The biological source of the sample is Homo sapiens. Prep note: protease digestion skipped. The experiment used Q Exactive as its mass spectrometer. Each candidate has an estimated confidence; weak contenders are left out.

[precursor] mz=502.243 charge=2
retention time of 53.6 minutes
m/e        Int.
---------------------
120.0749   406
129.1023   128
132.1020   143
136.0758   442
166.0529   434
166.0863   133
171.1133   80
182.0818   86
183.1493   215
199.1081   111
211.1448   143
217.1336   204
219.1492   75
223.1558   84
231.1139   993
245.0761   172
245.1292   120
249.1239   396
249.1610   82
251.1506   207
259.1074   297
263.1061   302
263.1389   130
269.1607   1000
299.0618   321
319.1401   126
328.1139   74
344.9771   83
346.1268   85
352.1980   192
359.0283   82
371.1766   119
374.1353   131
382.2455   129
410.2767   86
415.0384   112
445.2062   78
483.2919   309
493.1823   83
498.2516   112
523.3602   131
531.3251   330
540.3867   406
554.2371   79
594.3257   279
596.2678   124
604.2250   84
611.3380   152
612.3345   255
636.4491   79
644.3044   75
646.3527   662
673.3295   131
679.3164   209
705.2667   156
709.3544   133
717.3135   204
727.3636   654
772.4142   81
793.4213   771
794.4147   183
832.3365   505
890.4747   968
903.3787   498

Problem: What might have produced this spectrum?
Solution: EFDETIHL
Posterior probability: 99%

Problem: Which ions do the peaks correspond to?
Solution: 269.1607 y2 | 727.3636 y6 | 249.1239 a2 | 483.2919 y4 | 259.1074 b2-H2O | 594.3257 y5-H2O | 612.3345 y5 | 251.1506 y2-H2O | 717.3135 b6-H2O | 352.1980 internal TIH | 132.1020 y1 | 709.3544 y6-H2O | 374.1353 b3-H2O | 382.2455 y3 | 346.1268 internal DET | 604.2250 b5-H2O | 328.1139 internal DET-H2O

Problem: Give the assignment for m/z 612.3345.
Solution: The peak at m/z 612.3345 comes from y5, that is, the last 5 residues (ETIHL), charge 1+.

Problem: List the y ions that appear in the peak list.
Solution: y1, y2, y3, y4, y5 and y6.